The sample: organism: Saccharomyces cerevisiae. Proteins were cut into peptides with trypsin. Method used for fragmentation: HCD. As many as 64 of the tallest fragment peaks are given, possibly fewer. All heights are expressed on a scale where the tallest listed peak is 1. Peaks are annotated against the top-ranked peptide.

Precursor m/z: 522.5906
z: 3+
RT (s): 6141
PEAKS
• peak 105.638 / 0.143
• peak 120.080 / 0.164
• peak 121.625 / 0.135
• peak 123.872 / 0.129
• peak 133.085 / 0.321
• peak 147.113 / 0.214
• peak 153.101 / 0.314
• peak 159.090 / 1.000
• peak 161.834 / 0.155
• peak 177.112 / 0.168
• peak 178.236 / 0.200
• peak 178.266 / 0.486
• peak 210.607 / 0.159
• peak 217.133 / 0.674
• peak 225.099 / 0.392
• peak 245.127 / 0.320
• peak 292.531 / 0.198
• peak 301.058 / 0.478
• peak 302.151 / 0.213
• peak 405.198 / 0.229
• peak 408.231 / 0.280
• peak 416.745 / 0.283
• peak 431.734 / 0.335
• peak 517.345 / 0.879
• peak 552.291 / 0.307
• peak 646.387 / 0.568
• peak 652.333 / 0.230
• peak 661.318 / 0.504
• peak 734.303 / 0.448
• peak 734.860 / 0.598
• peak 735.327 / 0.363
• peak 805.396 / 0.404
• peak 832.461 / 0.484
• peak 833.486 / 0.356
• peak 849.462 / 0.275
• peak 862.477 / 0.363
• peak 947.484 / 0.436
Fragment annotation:
147.113  y1
517.345  y4
646.387  y5
832.461  y6
416.745  y6^2+
947.484  y7
661.318  y10^2+
734.860  y11^2+
245.127  b2
302.151  b3
734.303  b6
408.231  y6-17^2+
217.133  a2
120.080  immonium F
159.090  immonium W
Peptide: PFGMWDWETLRK
Probability correct: 0.99
PTMs: none
Formula: C74H104N18O18S